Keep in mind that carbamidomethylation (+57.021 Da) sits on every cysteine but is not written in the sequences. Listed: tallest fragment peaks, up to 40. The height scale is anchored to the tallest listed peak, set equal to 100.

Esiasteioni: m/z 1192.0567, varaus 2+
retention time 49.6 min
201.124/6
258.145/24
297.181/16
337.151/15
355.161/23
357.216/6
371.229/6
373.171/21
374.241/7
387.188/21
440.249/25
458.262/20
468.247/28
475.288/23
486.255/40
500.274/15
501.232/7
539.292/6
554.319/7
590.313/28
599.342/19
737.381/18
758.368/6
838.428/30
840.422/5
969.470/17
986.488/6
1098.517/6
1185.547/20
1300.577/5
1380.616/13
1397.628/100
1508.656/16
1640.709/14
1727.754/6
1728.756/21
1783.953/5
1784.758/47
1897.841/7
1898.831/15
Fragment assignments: 374.241 -> y3 +NIK, 475.288 -> y4 +T, 590.313 -> y5 +D, 737.381 -> y6 +F, 838.428 -> y7 +T, 969.470 -> y8 +M, 1098.517 -> y9 +E, 1185.547 -> y10 +S, 1300.577 -> y11 +D, 1397.628 -> y12 +P, 1640.709 -> y14 +DQ, 1727.754 -> y15 +S, 1784.758 -> y16 +G, 1897.841 -> y17 +L, 373.171 -> b4, 486.255 -> b5 +L, 599.342 -> b6 +L, 986.488 -> b10, 357.216 -> y3-NH3, 458.262 -> y4-NH3, 1380.616 -> y12-NH3, 1508.656 -> y13-NH3, 355.161 -> b4-H2O, 468.247 -> b5-H2O, 840.422 -> b9-H2O, 201.124 -> a2, 258.145 -> int. SGL, 371.229 -> int. SGLL, 1898.831 -> y17 13C
Candidate: EVSGLLGSDQPDSEMTFDTNIK (firm, 99%)
Monoisotopic mass: 2382.0897 Da; Precursor error: +3.8 ppm; Backbone bonds with an ion: 15 of 21; Protein: Protein associated with UVRAG as autophagy enhancer (RUBCNL, Q9H714)

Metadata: The sample is from Homo sapiens. Protein cleavage by trypsin. The fragmentation method was HCD.